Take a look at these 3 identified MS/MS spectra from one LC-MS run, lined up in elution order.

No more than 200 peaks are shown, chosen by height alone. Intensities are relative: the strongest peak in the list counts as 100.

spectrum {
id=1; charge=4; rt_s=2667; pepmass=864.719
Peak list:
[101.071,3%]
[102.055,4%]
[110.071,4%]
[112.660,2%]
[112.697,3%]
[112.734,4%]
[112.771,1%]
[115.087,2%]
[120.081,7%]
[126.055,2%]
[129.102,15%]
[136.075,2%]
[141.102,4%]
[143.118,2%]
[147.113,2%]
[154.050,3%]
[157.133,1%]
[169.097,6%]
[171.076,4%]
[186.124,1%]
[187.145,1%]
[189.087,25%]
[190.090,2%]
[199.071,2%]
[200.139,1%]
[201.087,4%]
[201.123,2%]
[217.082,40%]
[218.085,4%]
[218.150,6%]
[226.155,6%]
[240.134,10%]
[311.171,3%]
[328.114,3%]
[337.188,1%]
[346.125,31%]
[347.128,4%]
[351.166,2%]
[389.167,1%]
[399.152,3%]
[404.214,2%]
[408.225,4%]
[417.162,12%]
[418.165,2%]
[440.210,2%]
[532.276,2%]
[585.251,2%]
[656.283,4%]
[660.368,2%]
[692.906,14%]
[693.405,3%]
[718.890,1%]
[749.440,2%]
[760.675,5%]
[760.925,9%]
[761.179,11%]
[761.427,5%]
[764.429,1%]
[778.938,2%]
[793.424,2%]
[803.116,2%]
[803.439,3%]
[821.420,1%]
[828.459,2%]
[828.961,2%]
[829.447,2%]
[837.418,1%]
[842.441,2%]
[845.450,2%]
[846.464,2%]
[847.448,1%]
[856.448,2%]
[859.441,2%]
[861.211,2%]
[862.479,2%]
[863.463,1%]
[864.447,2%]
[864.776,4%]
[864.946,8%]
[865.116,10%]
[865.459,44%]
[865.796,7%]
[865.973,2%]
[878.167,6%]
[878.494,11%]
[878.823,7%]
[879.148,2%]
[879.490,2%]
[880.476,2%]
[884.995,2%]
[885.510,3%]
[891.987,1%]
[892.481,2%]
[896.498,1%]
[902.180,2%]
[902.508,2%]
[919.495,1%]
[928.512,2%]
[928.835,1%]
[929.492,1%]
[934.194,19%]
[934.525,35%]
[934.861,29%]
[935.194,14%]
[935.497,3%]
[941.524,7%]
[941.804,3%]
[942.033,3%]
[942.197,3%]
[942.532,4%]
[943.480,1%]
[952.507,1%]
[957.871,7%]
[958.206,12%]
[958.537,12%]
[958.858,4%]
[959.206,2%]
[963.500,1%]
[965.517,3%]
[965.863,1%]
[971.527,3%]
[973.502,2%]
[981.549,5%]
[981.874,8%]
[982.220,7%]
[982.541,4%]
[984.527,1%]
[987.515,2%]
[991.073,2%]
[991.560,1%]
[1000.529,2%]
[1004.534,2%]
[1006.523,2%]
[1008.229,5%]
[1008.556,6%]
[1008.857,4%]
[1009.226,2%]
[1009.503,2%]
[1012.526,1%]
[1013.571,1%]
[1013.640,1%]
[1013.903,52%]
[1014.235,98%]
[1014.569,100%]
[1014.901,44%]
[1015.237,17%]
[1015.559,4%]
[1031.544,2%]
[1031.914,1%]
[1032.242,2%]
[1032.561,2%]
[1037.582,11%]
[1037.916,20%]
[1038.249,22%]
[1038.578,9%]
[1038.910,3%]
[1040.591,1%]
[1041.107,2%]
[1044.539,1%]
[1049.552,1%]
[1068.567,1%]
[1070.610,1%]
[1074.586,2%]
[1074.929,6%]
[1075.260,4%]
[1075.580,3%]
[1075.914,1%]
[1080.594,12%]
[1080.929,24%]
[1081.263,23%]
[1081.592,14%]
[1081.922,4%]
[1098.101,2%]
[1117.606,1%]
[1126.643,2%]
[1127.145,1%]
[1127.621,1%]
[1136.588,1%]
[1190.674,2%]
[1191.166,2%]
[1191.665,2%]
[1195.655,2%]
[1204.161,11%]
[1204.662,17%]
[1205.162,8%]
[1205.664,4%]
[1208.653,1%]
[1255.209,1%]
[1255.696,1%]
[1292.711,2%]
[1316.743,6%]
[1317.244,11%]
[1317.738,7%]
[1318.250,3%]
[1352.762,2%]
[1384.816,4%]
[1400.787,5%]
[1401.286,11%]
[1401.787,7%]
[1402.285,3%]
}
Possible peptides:
- SEEAPAAPAPKPDDVVLLEQIRDILQKQADAK, 0.99
Annotated peaks:
101.071,imm Q
102.055,imm E
129.102,y1-H2O
141.102,internal AP-CO
147.113,y1
169.097,internal AP
189.087,a2
190.090,a2+i
199.071,b2-H2O
200.139,y2-H2O
201.087,internal EA
201.123,y2-NH3
217.082,b2
218.085,b2+i
218.150,y2
226.155,internal PK
240.134,internal APA
311.171,internal APAA
328.114,b3-H2O
337.188,internal PAAP
346.125,b3
347.128,b3+i
389.167,a4
399.152,b4-H2O
404.214,y4
408.225,internal PAAPA
417.162,b4
418.165,b4+i
532.276,y5
585.251,b6
656.283,b7
660.368,y6
803.116,y21^3
828.459,y14^2
828.961,y14^2+i
878.167,y23^3
878.494,y23^3+i
878.823,y23^3+2i
884.995,y15^2
934.194,y25^3
934.525,y25^3+i
934.861,y25^3+2i
935.194,y25^3+3i
957.871,y26^3
958.206,y26^3+i
958.537,y26^3+2i
981.549,y27^3
991.073,y17^2
1013.903,y28^3
1014.235,y28^3+i
1014.569,y28^3+2i
1014.901,y28^3+3i
1037.582,y29^3
1037.916,y29^3+i
1038.249,y29^3+2i
1038.578,y29^3+3i
1080.594,y30^3
1080.929,y30^3+i
1081.263,y30^3+2i
1081.592,y30^3+3i
1195.655,y21-NH3^2
1204.161,y21^2
1204.662,y21^2+i
1205.162,y21^2+2i
1205.664,y21^2+3i
1316.743,y23^2
1317.244,y23^2+i
1317.738,y23^2+2i
1318.250,y23^2+3i
1400.787,y25^2
1401.286,y25^2+i
1401.787,y25^2+2i
1402.285,y25^2+3i

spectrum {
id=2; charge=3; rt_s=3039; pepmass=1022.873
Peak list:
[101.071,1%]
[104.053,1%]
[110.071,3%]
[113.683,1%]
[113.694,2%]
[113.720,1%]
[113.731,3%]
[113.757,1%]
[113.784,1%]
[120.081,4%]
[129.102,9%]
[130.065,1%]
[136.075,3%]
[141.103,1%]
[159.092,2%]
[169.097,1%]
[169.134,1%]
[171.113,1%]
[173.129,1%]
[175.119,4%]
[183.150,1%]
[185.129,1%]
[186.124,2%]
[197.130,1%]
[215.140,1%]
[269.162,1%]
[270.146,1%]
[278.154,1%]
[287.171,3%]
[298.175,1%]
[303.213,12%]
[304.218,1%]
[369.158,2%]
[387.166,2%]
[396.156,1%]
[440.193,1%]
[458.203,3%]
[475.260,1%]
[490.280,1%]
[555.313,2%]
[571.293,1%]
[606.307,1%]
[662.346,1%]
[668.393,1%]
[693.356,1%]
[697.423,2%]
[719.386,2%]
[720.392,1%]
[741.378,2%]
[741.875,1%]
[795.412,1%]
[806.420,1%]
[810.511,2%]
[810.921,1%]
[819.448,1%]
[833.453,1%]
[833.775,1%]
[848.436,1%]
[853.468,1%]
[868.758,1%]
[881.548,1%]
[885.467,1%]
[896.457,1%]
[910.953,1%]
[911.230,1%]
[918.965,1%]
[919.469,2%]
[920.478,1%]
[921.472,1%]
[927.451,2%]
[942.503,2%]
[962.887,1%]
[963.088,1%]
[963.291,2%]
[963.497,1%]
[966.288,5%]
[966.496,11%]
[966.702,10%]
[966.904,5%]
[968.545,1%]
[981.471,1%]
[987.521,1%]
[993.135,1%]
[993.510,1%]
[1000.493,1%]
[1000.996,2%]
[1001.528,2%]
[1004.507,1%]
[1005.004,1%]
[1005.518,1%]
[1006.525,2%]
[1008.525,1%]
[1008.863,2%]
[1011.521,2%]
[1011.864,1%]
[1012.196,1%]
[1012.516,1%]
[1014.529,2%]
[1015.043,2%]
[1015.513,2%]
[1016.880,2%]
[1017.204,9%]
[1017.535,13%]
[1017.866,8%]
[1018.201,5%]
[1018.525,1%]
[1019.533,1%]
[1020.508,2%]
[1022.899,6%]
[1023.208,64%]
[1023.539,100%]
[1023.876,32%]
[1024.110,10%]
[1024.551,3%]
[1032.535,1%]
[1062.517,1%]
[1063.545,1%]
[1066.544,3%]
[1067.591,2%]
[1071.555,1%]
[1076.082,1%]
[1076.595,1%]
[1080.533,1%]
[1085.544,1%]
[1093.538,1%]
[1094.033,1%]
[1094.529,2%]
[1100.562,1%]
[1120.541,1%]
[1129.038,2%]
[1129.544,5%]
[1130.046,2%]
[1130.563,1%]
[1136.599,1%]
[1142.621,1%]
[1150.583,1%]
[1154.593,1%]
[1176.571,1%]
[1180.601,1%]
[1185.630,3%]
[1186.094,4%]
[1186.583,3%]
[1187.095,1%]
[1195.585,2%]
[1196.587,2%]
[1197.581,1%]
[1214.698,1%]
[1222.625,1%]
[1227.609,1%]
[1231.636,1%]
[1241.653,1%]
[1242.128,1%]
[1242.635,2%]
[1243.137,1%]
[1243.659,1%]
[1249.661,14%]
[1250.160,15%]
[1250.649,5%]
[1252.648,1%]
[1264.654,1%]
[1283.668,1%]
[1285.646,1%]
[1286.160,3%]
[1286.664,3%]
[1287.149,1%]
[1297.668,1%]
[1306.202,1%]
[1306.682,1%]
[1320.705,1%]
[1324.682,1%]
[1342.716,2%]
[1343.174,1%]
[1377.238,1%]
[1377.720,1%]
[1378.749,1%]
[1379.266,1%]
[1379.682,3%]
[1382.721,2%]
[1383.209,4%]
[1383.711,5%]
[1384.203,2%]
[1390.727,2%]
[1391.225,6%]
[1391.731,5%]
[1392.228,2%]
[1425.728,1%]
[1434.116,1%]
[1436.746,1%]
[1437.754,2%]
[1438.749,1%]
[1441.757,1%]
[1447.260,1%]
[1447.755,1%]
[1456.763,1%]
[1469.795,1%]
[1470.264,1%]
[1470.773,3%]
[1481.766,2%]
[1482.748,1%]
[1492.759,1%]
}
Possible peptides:
- KGTPLSLIASVFNQEGTKEFAELMGDKR, 0.99
Annotated peaks:
101.071,imm Q
104.053,imm M
120.081,imm F
169.097,b2-NH3
175.119,y1
186.124,b2
269.162,b3-H2O
270.146,b3-NH3
287.171,b3
298.175,internal PLS
303.213,y2
304.218,y2+i
475.260,y4
606.307,y5
662.346,y11^2
697.423,b7
719.386,y6
720.392,y6+i
741.378,y13^2
741.875,y13^2+i
810.511,b8
848.436,y7
881.548,b9
919.469,y8
920.478,y8+i
1000.493,y17^2
1000.996,y17^2+i
1016.880,p-H2O^3
1017.204,p-NH3^3
1017.535,p-NH3^3+i
1017.866,p-NH3^3+2i
1018.201,p-NH3^3+3i
1066.544,y9
1093.538,y19^2
1094.033,y19^2+i
1094.529,y19^2+2i
1120.541,y20-NH3^2
1129.038,y20^2
1129.544,y20^2+i
1130.046,y20^2+2i
1176.571,y21-H2O^2
1195.585,y10
1196.587,y10+i
1197.581,y10+2i
1214.698,b12
1222.625,b23-NH3^2
1242.128,y22^2
1242.635,y22^2+i
1243.137,y22^2+2i
1285.646,y23^2
1382.721,b26^2
1390.727,y25^2
1391.225,y25^2+i
1391.731,y25^2+2i
1392.228,y25^2+3i
1437.754,b27-H2O^2
1481.766,y13

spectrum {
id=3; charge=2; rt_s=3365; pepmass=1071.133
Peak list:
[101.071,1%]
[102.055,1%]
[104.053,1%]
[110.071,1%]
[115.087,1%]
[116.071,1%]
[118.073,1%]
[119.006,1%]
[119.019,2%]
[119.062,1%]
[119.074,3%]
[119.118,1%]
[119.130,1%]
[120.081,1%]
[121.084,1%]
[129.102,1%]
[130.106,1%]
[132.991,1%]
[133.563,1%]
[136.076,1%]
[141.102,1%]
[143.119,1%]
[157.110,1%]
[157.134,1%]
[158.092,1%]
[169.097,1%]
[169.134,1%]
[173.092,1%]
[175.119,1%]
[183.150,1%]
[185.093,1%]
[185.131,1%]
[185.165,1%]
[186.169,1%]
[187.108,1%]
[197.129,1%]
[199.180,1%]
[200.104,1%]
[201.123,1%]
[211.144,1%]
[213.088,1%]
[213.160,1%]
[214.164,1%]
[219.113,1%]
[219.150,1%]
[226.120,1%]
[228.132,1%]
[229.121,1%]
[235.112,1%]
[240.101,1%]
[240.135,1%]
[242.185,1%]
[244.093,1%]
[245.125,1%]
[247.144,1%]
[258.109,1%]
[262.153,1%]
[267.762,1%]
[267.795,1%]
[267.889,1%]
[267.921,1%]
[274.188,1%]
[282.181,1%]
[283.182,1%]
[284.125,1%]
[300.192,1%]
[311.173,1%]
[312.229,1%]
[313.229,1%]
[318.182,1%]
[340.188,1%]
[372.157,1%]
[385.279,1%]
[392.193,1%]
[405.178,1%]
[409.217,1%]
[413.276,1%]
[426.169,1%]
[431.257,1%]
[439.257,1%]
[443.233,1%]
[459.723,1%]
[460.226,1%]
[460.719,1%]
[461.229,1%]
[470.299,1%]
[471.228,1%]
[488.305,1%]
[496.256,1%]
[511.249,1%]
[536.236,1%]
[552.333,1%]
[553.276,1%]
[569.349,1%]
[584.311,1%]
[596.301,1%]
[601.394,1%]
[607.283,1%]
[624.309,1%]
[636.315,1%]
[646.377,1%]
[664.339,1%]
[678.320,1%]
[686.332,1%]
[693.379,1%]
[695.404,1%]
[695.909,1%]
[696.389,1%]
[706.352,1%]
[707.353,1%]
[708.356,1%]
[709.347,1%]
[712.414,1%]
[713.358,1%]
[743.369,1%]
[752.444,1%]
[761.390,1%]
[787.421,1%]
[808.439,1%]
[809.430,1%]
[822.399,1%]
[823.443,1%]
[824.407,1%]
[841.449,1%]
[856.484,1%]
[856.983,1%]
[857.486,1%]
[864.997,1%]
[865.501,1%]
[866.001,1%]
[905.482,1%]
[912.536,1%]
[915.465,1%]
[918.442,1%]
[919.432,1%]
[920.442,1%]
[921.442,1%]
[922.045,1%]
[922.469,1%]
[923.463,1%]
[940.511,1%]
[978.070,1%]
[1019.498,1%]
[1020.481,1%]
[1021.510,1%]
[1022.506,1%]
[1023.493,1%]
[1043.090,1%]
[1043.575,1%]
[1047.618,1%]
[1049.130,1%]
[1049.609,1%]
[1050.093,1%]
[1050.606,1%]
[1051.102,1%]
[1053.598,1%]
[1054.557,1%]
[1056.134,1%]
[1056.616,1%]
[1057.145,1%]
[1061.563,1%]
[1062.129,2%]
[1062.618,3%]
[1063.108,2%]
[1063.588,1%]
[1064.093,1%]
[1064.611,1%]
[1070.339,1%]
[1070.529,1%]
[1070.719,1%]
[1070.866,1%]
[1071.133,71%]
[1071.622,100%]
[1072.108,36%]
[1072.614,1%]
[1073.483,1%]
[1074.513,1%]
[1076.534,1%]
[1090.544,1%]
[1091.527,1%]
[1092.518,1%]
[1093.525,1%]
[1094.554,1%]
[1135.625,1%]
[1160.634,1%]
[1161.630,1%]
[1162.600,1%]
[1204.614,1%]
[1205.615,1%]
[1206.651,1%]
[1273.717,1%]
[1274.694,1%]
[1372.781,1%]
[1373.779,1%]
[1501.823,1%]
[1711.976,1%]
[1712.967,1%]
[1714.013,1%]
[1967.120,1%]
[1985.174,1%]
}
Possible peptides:
- VSILPLEVIVRNIAAGSFSR, 0.90
Annotated peaks:
102.055,imm E
120.081,imm F
121.084,imm F+i
157.110,y1-H2O
158.092,y1-NH3
169.097,b2-H2O
175.119,y1
187.108,b2
200.104,internal AAG
245.125,y2-NH3
262.153,y2
282.181,b3-H2O
283.182,b3-H2O+i
300.192,b3
312.229,internal VIV
340.188,internal PLE
385.279,a4
392.193,y3-NH3
409.217,y3
413.276,b4
439.257,internal PLEV
496.256,y4
536.236,y5-NH3
553.276,y5
601.394,b11-H2O^2
607.283,y6-NH3
624.309,y6
678.320,y7-NH3
695.404,y13^2
695.909,y13^2+i
752.444,b7
808.439,y8
856.484,y16-NH3^2
856.983,y16-NH3^2+i
857.486,y16-NH3^2+2i
864.997,y16^2
865.501,y16^2+i
866.001,y16^2+2i
912.536,y17-H2O^2
922.469,y9
978.070,y18^2
1061.563,y10-NH3
1062.129,p-H2O^2
1062.618,p-NH3^2
1071.133,p^2
1160.634,y11-NH3
1161.630,y11-NH3+i
1273.717,y12-NH3
1372.781,y13-NH3
1373.779,y13-NH3+i
1501.823,y14-NH3
1711.976,y16-NH3
1712.967,y16-NH3+i
1967.120,b19

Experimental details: Sample organism: Akkermansia muciniphila ATCC BAA-835. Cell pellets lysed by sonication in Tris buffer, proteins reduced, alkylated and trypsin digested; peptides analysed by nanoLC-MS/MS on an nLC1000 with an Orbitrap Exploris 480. Sample conditions: strain: MucT (ATCC BAA-835); material: cells; medium: basal medium; treatment: vehicle control; time: 21 h. Proteins were cut into peptides with trypsin. These are HCD spectra acquired on Orbitrap Exploris 480.